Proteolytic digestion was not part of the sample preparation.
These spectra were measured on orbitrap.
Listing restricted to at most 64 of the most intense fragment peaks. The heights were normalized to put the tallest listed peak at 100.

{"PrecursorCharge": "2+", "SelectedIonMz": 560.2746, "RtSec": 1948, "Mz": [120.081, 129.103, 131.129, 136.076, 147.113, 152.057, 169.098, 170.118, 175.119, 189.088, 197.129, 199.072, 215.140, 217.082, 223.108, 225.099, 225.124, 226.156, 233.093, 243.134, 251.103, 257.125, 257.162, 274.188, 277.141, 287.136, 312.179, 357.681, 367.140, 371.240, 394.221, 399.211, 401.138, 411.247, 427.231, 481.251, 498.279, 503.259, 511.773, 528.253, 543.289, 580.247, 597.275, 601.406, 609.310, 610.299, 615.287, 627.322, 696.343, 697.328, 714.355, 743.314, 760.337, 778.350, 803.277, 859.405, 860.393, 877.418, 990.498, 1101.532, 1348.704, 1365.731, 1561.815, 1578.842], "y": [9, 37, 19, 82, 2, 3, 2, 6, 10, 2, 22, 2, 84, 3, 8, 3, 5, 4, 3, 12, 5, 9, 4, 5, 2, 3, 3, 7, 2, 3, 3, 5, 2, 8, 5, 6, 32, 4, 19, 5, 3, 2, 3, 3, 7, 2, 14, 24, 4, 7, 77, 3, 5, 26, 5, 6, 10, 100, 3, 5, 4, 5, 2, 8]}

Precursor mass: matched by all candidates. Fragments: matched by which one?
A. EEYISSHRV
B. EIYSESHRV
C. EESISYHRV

EIYSESHRV, listed as B. Matching the b and y ions to the spectrum gives 4 for A, 9 for B and 3 for C.

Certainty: very strong
Marked peaks:
136.076  Y immonium
189.088  int. SE-CO
199.072  int. SE-H2O
215.140  a2
217.082  int. SE
223.108  int. YS-CO
225.099  int. SH
225.124  b2-H2O
233.093  int. YS-H2O
243.134  b2
251.103  int. YS
257.162  y2-NH3
274.188  y2
357.681  y6++
394.221  y3-NH3
411.247  y3
481.251  y4-NH3
498.279  y4
609.310  y5-H2O
610.299  y5-NH3
627.322  y5
696.343  y6-H2O
697.328  y6-NH3
714.355  y6
859.405  y7-H2O
860.393  y7-NH3
877.418  y7
990.498  y8